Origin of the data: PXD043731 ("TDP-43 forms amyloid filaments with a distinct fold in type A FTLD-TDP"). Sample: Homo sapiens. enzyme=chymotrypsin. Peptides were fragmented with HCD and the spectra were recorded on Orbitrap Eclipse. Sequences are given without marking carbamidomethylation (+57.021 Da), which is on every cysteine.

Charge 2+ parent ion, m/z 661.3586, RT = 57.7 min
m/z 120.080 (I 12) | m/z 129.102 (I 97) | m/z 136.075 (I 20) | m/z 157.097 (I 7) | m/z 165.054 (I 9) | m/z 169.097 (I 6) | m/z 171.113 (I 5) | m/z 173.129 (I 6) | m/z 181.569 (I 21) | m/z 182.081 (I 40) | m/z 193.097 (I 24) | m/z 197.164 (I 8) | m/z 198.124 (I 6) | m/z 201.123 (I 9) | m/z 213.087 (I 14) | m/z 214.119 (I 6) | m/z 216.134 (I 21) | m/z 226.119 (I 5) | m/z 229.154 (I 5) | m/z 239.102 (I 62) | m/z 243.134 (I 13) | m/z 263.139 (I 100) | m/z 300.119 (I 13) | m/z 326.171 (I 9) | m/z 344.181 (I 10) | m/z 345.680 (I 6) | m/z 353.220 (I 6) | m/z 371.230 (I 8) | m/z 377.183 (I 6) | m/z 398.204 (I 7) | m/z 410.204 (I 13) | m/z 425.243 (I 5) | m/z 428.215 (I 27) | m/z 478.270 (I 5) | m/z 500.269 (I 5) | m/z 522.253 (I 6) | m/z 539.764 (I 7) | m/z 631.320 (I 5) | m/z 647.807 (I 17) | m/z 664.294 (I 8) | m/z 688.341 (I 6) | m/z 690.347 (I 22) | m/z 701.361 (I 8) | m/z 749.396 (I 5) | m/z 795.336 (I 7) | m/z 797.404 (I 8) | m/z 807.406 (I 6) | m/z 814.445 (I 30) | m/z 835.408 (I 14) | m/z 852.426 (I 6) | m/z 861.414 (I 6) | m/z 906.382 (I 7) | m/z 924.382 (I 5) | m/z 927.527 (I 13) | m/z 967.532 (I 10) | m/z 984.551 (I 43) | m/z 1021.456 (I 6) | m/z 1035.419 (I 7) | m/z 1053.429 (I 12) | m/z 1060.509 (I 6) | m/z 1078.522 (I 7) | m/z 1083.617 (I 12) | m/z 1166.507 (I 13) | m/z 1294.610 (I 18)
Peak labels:
239.10 → y2
984.55 → b10
182.08 → y1
814.45 → b8
136.08 → immonium Y
927.53 → b9
1083.62 → b11
967.53 → b10-NH3
701.36 → b7
371.23 → internal SLIG
377.18 → y4-H2O
214.12 → internal GVG
Call: AKVNNSSLIGVGY (prob. 0.98)
Mods: none
Calculated monoisotopic mass: 1320.7038 Da
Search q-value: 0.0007
Observed mass: 1320.703 Da